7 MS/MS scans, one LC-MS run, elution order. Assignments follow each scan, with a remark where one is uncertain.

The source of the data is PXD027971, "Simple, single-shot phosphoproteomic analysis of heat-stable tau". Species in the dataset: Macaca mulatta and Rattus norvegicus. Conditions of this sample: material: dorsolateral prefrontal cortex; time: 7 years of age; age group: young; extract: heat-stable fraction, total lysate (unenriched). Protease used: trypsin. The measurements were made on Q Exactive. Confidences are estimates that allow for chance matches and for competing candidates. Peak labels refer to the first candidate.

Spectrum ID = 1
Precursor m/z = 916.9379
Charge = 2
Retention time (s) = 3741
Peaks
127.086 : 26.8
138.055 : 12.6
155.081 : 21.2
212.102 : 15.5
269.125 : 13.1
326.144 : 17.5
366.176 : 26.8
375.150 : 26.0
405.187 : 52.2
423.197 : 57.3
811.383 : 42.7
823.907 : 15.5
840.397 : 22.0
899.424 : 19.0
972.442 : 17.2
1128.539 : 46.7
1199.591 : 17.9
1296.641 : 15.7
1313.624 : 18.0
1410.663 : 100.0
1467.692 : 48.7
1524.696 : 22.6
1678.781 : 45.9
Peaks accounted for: 127.086 a2 | 155.081 b2 | 212.102 b3 | 269.125 internal-GPGG | 366.176 b5 | 375.150 y4 | 405.187 b6-H2O | 423.197 b6 | 811.383 y21(2+) | 972.442 y12 | 1128.539 y14 | 1313.624 y17 | 1410.663 y18 | 1467.692 y19 | 1524.696 y20 | 1678.781 y22
Peptide matches:
1) GPGPGGPGGAGVAR(me)GGAGGGPSGD	long shot

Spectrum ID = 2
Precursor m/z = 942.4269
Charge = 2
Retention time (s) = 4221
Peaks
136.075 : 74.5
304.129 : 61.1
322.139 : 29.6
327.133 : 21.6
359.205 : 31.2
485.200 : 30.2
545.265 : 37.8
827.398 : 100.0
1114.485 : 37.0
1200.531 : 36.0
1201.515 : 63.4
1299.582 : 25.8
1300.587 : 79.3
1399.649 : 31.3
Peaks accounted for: 136.075 immonium Y | 304.129 b3-H2O | 322.139 b3 | 327.133 internal-YY | 359.205 y3 | 485.200 b4 | 545.265 y5 | 827.398 b8 | 1114.485 y11 | 1201.515 y12 | 1300.587 y13 | 1399.649 y14
Peptide matches:
1) ASYYVVSGN(deam)DPANGEPSR	likely
2) ASYYVVSGNDPAN(deam)GEPSR	long shot

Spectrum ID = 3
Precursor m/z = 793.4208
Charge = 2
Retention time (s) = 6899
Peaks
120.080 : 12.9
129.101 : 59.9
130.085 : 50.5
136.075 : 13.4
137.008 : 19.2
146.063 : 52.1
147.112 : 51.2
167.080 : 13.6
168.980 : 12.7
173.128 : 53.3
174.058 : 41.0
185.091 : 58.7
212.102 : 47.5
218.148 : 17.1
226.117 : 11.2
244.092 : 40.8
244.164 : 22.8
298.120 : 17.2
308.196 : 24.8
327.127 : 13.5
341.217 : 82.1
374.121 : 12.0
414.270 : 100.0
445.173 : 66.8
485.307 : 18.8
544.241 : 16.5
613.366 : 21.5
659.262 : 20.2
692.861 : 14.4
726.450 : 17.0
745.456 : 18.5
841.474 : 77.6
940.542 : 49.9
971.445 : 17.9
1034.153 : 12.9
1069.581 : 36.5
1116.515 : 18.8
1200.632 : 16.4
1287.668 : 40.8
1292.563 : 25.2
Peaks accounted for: 129.101 y1-H2O | 130.085 y1-NH3 | 147.112 y1 | 167.080 internal-PS-H2O | 173.128 a2 | 185.091 internal-PS | 218.148 y2 | 414.270 y4 | 445.173 internal-PSME | 485.307 y5 | 544.241 internal-PSMEV | 613.366 y6 | 692.861 y13(2+) | 726.450 y7 | 841.474 y8 | 940.542 y9 | 1069.581 y10 | 1200.632 y11 | 1287.668 y12
Peptide matches:
1) SLPSMEVDIQAPVAK at M+1	near certain

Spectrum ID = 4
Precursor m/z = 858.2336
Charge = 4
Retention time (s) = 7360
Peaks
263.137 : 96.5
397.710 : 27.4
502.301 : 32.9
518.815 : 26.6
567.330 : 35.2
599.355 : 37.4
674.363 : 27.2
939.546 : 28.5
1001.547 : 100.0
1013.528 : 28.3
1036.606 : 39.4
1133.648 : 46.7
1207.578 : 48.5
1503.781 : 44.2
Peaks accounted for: 502.301 internal-PPPPL | 567.330 y11(2+) | 599.355 internal-PPPPPL | 939.546 y9 | 1001.547 b10 | 1036.606 y10 | 1133.648 y11 | 1503.781 b15
Peptide matches:
1) TAPPRPNVPAPPPPNPPPPPPPLPPPLPSSTPIK at M+1	toss-up

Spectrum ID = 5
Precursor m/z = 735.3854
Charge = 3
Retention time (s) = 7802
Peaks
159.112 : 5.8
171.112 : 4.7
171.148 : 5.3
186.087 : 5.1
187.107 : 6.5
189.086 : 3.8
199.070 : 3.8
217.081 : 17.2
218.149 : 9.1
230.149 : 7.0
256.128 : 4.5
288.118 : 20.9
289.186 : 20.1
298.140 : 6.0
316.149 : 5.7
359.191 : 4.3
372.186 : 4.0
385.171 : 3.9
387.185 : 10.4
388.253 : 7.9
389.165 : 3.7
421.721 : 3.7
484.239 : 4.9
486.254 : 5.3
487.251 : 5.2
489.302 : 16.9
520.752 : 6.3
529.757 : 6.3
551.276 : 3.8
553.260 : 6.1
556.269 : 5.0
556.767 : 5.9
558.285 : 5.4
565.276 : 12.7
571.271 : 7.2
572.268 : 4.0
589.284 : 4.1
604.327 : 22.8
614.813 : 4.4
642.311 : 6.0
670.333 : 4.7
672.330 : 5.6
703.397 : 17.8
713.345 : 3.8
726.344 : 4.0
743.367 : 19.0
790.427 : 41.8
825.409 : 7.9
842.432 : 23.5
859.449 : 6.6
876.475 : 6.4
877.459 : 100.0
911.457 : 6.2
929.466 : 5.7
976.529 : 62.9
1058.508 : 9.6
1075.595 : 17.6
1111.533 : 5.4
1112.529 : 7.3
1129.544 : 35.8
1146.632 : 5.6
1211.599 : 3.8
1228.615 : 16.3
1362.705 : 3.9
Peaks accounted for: 159.112 internal-VS-CO | 171.112 internal-AV | 186.087 internal-AN | 187.107 internal-VS | 189.086 internal-SE-CO | 199.070 internal-SE-H2O | 217.081 internal-SE | 218.149 y2 | 230.149 b2 | 288.118 internal-SEA | 289.186 y3 | 298.140 internal-VSE-H2O | 316.149 internal-VSE | 359.191 b3 | 372.186 b7(2+) | 387.185 internal-AVSE | 388.253 y4 | 389.165 internal-SSVN(deam) | 421.721 b8(2+) | 487.251 b4 | 489.302 y5 | 520.752 b10-H2O(2+) | 529.757 b10(2+) | 556.269 b11-H2O(2+) | 556.767 b11-NH3(2+) | 558.285 b5 | 565.276 b11(2+) | 604.327 y6 | 614.813 b12(2+) | 672.330 b6 | 703.397 y7 | 726.344 b7-NH3 | 743.367 b7 | 790.427 y8 | 825.409 b8-NH3 | 842.432 b8 | 859.449 y18(2+) | 877.459 y9 | 911.457 b9-H2O | 929.466 b9 | 976.529 y10 | 1058.508 b10 | 1075.595 y11 | 1111.533 b11-H2O | 1112.529 b11-H2O+i | 1129.544 b11 | 1146.632 y12 | 1228.615 b12 | 1362.705 y14
Peptide matches:
1) TKEQANAVSEAVVSSVN(deam)TVAAK	near certain

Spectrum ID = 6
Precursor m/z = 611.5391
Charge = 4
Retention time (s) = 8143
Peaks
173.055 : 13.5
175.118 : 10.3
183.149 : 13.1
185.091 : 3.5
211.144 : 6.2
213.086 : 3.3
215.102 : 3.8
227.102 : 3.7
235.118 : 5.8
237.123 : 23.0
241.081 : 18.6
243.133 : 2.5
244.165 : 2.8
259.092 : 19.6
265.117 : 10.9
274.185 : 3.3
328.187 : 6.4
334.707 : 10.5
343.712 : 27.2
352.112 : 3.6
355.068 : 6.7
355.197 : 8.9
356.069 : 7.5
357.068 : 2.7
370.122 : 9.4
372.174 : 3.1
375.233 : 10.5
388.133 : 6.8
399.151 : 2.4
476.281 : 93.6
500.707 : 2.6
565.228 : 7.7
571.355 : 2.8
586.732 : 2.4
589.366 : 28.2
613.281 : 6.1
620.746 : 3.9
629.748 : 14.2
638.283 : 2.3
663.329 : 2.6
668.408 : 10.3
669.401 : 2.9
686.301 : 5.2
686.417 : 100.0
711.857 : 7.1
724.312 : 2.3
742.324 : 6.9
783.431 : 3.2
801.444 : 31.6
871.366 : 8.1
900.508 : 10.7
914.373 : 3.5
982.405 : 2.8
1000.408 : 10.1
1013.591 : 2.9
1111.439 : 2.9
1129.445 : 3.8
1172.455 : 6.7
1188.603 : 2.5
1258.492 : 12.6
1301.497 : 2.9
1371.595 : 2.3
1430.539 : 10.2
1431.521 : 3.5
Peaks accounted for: 173.055 b2 | 175.118 y1 | 183.149 internal-PL-CO | 185.091 internal-DP-CO | 211.144 internal-PL | 213.086 internal-DP | 215.102 internal-VD | 227.102 internal-PE | 241.081 internal-EE-H2O | 243.133 internal-EL | 259.092 internal-EE | 274.185 y2 | 328.187 internal-LVD | 334.707 y6-H2O(2+) | 343.712 y6(2+) | 355.197 internal-PEK | 370.122 internal-EEE-H2O | 372.174 internal-EEL | 375.233 y3 | 388.133 internal-EEE | 399.151 b4 | 476.281 y4 | 571.355 y5-H2O | 586.732 b10(2+) | 589.366 y5 | 613.281 internal-PEKEE | 668.408 y6-H2O | 686.417 y6 | 742.324 internal-PEKEEE | 783.431 y7-H2O | 801.444 y7 | 900.508 y8 | 914.373 b8 | 1013.591 y9 | 1172.455 b10 | 1301.497 b11 | 1430.539 b12
Peptide matches:
1) GDPEKEEEEEEELVDPLTTVR	near certain

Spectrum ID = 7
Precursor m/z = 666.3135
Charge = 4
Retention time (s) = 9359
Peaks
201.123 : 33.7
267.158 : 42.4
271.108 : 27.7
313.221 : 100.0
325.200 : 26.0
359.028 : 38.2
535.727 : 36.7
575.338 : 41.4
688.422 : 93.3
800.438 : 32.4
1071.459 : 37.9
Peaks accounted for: 201.123 internal-SI | 313.221 b3 | 575.338 y5 | 688.422 y6
Peptide matches:
1) KAIPAGC(cam)GDEEEEEEESILDTVLK at M+1	toss-up